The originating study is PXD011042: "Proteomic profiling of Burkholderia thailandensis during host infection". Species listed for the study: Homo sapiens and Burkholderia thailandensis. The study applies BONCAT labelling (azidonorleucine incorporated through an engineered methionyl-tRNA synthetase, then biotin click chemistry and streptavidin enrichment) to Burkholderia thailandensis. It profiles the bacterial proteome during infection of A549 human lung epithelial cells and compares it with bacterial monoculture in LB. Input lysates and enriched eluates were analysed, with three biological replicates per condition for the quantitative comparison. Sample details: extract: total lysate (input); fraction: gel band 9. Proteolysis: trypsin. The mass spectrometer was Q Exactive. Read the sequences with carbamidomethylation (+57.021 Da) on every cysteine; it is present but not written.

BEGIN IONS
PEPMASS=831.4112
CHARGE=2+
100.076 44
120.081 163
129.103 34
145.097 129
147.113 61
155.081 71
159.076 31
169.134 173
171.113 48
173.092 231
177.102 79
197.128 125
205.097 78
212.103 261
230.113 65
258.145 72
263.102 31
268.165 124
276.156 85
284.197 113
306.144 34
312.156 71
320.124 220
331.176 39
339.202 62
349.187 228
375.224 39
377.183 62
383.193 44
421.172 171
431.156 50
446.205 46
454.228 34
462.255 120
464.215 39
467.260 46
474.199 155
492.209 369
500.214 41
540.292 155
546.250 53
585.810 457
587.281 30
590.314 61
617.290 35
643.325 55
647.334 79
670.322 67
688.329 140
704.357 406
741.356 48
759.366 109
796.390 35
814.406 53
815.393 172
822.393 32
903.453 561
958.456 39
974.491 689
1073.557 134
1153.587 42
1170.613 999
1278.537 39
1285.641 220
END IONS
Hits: {"ATGFDPVAAQGGGASVEK": "almost certain"}
Mods: none
Explained intensity: 91%
Source protein: Electron transfer flavoprotein subunit alpha (C7S16_1611, A0AAW9D5D4)
Fragment assignments:
120.081  imm(F)
129.103  y1-H2O
145.097  a2
147.113  y1
155.081  b2-H2O
159.076  int(TG)
169.134  int(PV-CO)
171.113  int(VA)
173.092  b2
177.102  int(GF-CO)
197.128  int(PV)
205.097  int(GF)
212.103  b3-H2O
230.113  b3
258.145  y2-H2O
263.102  int(FD)
268.165  int(PVA)
276.156  y2
306.144  int(TGF)
312.156  int(DPV)
320.124  int(GFD)
339.202  int(PVAA)
349.187  a4
375.224  y3
377.183  b4
383.193  int(DPVA)
421.172  int(TGFD)
462.255  y4
464.215  a5
467.260  int(PVAAQ)
474.199  b5-H2O
492.209  b5
585.810  y13^2
590.314  y6
643.325  y14^2
647.334  y7
670.322  b7-H2O
688.329  b7
704.357  y8
741.356  b8-H2O
759.366  b8
814.406  y9-H2O
815.393  y9-NH3
903.453  y10
958.456  b10
974.491  y11
1073.557  y12
1153.587  y13-NH3
1170.613  y13
1285.641  y14